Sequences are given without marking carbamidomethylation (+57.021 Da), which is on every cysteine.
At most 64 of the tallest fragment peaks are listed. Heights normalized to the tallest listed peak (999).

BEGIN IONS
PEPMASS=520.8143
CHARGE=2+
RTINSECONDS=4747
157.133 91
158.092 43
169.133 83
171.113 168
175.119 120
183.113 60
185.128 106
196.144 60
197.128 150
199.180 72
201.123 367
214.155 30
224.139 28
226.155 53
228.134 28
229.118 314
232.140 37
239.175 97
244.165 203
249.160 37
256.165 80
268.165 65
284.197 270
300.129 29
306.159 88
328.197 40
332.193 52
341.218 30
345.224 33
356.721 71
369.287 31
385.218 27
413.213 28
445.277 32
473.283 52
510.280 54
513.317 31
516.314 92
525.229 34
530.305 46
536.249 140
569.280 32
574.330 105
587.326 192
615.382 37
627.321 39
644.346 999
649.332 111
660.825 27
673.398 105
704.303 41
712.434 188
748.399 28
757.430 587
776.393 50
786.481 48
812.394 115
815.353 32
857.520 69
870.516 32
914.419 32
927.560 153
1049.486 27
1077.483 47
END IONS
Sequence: IGILGGGQLGR [secure]
Modified residues: none
Theoretical neutral mass: 1039.6138 Da
Error: +0.2 ppm
Explained intensity: 42%
Cleavages seen: 9 of 10
Protein's organism: Ruegeria pomeroyi
Precursor neutral mass: 1039.614 Da
Stretches of unproven order: I1-G2
Fragment assignments: y1 (175.119) | y2 (232.140) | y3 (345.224) | y4 (473.283) | y5 (530.305) | y6 (587.326) | y7 (644.346) | y8 (757.430) | y9 (870.516) | b2 (171.113) | b3 (284.197) | y1-NH3 (158.092) | y3-NH3 (328.197) | y7-NH3 (627.321) | int. LGG (228.134) | int. GGGQ (300.129) | int. GILG (341.218)

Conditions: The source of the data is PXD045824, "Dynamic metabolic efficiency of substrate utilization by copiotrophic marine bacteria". Species listed for the study: Alteromonas macleodii and Ruegeria pomeroyi DSS-3. Conditions of this sample: strain: DSS-3; material: cells; medium: glucose + acetate. Proteins were proteolysed with trypsin. These spectra were measured on Orbitrap Fusion.